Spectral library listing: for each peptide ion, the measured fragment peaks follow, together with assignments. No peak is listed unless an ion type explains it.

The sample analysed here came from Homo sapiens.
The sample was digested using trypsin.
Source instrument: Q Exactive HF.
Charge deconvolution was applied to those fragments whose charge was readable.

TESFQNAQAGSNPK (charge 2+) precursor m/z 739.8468
147.113 19 y1
203.102 75 a2
207.112 39 int(SF-CO)
226.156 17 y2-H2O
231.097 100 b2
235.107 26 int(SF)
244.166 64 y2
276.133 11 int(FQ)
300.118 55 b3-H2O
314.145 18 int(QNA)
318.129 33 b3
341.181 13 y3-NH3
358.206 22 y3
447.187 11 b4-H2O
498.744 17 y10-H2O++
502.263 50 y5
573.300 74 y6
684.327 29 y7-NH3
701.353 46 y7
772.398 53 y8
886.441 79 y9
997.462 41 y10-NH3
1014.492 37 y10
1161.552 20 y11
1248.583 24 y12
Confidence: secure, 99%

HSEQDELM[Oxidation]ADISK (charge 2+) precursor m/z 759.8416
147.113 59 y1
225.098 100 b2
234.145 79 y2
347.228 43 y3
597.226 32 b5
Confidence: secure, 99%

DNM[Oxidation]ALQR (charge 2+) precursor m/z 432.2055
158.091 8 y1-NH3
175.119 69 y1
202.083 8 a2
212.065 13 b2-H2O
213.051 11 b2-NH3
230.077 22 b2
286.150 16 y2-NH3
303.177 51 y2
313.113 10 b3-CH4SO
360.086 17 b3-NH3
377.112 15 b3
399.235 8 y3-NH3
416.261 63 y3
487.297 100 y4
570.336 47 y5-CH4SO
634.325 12 y5
Confidence: secure, 99%

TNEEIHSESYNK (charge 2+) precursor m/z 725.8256
147.112 59 y1
188.102 39 a2
216.098 98 b2
244.128 47 y2-NH3
261.155 59 y2
345.141 38 b3
432.691 36 y7++
457.159 38 b4-NH3
474.182 47 b4
864.371 100 y7
1089.481 50 y9-NH3
Confidence: secure, 99%

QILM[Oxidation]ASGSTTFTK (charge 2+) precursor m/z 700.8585
147.113 36 y1
214.154 100 a2
224.140 20 b2-H2O
242.149 43 b2
248.160 29 y2
338.208 21 b3-NH3
395.228 16 y3
597.319 18 y5
741.367 19 y7
828.401 44 y8
899.446 98 y9
982.484 44 y10-CH4SO
1046.487 21 y10
Confidence: secure, 99%